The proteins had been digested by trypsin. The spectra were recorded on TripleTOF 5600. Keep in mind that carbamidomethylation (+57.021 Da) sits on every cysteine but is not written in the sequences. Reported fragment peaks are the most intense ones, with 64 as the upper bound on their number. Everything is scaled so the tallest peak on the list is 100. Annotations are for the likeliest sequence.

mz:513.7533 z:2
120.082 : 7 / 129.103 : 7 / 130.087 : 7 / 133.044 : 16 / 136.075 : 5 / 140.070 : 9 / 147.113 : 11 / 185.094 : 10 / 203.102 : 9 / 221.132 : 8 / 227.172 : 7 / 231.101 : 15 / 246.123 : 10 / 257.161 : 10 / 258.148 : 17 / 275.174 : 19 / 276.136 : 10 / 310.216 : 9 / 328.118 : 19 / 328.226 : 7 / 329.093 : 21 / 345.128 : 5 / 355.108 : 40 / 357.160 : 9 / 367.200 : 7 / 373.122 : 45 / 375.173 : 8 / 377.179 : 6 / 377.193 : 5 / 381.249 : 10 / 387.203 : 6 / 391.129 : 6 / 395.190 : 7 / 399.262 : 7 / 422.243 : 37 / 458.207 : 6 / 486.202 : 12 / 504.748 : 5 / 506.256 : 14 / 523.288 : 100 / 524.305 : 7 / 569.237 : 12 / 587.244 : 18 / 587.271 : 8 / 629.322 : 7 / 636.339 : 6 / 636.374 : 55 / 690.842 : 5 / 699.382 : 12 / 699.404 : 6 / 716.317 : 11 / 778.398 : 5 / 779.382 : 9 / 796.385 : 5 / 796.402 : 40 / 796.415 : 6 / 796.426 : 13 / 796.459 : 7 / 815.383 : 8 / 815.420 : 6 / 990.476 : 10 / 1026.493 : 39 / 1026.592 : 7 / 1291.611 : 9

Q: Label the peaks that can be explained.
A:
- 523.288: y4
- 636.374: y5
- 373.122: b3-18
- 796.402: y6
- 1026.493: precursor
- 422.243: y3
- 275.174: y2
- 587.244: b5-18
- 258.148: y2-17
- 133.044: immonium C(cam)
- 231.101: b2
- 506.256: y4-17
- 486.202: b4-18
- 147.113: y1
- 257.161: y2-18
- 276.136: int. FQ
- 357.160: int. TCL-18
- 779.382: y6-17
- 203.102: a2
- 375.173: int. TCL
- 129.103: y1-18
- 120.082: immonium F
- 130.087: y1-17
- 391.129: b3
- 504.748: precursor-18(2+)
- 778.398: y6-18

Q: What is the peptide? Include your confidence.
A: ETCLTFQK - 0.99

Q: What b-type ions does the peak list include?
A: b2 and b3.

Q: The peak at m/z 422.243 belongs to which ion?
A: The annotation at m/z 422.243 is y3, which stands for the last 3 residues (FQK), charge 1+.

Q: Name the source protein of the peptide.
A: Metalloendopeptidase (A0AAF5DDC6), residues 152 to 159 (shared; other genes: 8).